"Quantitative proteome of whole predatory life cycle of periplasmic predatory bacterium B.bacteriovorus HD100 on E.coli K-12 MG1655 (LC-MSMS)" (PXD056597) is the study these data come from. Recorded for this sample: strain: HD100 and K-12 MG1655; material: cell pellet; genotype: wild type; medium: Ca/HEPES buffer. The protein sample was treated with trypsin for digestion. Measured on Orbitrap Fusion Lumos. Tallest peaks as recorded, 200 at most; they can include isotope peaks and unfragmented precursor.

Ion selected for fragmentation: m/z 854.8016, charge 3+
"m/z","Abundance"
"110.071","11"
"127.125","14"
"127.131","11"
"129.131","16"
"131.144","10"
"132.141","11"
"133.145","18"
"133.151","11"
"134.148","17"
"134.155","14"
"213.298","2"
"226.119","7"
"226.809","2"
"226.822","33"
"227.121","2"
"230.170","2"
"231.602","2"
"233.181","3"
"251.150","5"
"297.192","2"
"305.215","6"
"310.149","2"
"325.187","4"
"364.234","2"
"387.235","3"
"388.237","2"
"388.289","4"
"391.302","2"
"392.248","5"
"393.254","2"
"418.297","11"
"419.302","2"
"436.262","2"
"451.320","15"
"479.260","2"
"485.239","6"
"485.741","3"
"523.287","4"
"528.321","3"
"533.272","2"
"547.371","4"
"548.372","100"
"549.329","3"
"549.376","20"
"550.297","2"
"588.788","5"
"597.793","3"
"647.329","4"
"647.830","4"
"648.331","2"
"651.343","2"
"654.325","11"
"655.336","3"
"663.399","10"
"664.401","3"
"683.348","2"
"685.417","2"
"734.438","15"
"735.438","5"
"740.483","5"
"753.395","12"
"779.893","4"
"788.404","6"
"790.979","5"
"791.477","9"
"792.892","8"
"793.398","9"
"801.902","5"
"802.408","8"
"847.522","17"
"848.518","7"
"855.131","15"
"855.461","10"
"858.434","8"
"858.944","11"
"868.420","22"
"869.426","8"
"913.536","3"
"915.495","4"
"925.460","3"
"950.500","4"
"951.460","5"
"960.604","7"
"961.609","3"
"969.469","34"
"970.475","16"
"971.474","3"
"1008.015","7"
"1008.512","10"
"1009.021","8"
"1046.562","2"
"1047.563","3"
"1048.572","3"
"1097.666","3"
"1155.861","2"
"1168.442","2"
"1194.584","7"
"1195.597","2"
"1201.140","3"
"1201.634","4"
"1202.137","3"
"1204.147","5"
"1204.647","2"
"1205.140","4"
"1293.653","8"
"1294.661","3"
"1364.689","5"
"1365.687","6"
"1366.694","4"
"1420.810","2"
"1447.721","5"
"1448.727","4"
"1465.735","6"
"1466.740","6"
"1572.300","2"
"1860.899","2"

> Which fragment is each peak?
451.320	y1
548.372	y2
663.399	y3
734.438	y4
847.522	y5
960.604	y6
1097.666	y7
549.329	y7++
392.248	b1
523.287	b2
654.325	b3
753.395	b4
868.420	b5
969.469	b6
1194.584	b8
1293.653	b9
1364.689	b10
1465.735	b11
801.902	b12++
858.434	b13++
950.500	b15++
1008.015	b16++
951.460	b6-H2O
1447.721	b11-H2O
792.892	b12-H2O++
793.398	b12-NH3++
226.119	int(PQ)
251.150	int(HL)
310.149	int(ATH)
325.187	int(PQV)
364.234	int(HLL)
110.071	H immonium
305.215	cleaved tag
127.125	reporter
127.131	reporter
129.131	reporter
131.144	reporter
132.141	reporter
133.145	reporter
133.151	reporter
134.148	reporter
134.155	reporter
227.121	int(PQ) M+1
393.254	b1 M+1
549.376	y2 M+1
664.401	y3 M+1
735.438	y4 M+1
802.408	b12++ M+1
848.518	y5 M+1
869.426	b5 M+1
961.609	y6 M+1
970.475	b6 M+1
971.474	b6 M+2
1008.512	b16++ M+1
1009.021	b16++ M+2
1195.597	b8 M+1
1294.661	b9 M+1
1365.687	b10 M+1
1366.694	b10 M+2
1448.727	b11-H2O M+1
1466.740	b11 M+1

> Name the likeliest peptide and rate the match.
(+304.21)-SMMVDTPQVATHLLADPK(+304.21)
Confidence in the match: 99%
Other candidates: n/a